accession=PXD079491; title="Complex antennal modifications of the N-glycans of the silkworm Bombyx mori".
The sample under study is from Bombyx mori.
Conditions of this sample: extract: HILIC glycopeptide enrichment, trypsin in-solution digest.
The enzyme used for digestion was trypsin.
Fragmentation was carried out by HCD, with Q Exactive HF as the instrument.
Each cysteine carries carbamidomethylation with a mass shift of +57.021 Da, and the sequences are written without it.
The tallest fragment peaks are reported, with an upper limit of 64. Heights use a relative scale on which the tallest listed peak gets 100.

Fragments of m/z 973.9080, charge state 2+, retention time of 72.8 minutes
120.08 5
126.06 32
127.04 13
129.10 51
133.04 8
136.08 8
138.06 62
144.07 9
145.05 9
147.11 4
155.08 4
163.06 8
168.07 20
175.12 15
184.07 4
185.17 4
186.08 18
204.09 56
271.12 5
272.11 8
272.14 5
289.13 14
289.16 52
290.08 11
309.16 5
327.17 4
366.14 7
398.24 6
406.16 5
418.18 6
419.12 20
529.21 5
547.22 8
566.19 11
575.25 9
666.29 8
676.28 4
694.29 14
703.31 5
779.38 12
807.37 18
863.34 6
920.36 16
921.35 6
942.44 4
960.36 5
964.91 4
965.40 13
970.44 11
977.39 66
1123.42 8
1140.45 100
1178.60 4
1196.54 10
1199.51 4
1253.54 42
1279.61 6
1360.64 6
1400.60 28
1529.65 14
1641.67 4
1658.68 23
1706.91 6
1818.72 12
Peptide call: KCEEFIYGGCQGNDNR
Assignment confidence: 99%
Mods: only the fixed ones
Elemental formula: C79H119N25O29S2
Mass error: -1.7 ppm
Matched intensity: 61%
Cleavages seen: 13 of 15
Neutral mass: 1945.801 Da
Stretches of unproven order: G12-D14
Fragment matches:
ion	m/z
Imm-F	120.08
Imm-C(cam)	133.04
Imm-Y	136.08
y1+	175.12
b2-H2O+	271.12
b2-NH3+	272.11
y2-NH3+	272.14
b2+	289.13
y2+	289.16
int. CE	290.08
int. EEF	406.16
b3+	418.18
int. CEE	419.12
b4-H2O+	529.21
b4+	547.22
int. CEEF	566.19
y5+	575.25
a5+	666.29
b5-H2O+	676.28
b5+	694.29
y6+	703.31
a6+	779.38
b6+	807.37
y7+	863.34
y8+	920.36
a7+	942.44
y9-NH3+	960.36
precursor-H2O++	964.91
precursor-NH3++	965.40
b7+	970.44
y9+	977.39
y10-NH3+	1123.42
y10+	1140.45
y11+	1253.54
y12+	1400.60
y13+	1529.65
y14-NH3+	1641.67
y15+	1818.72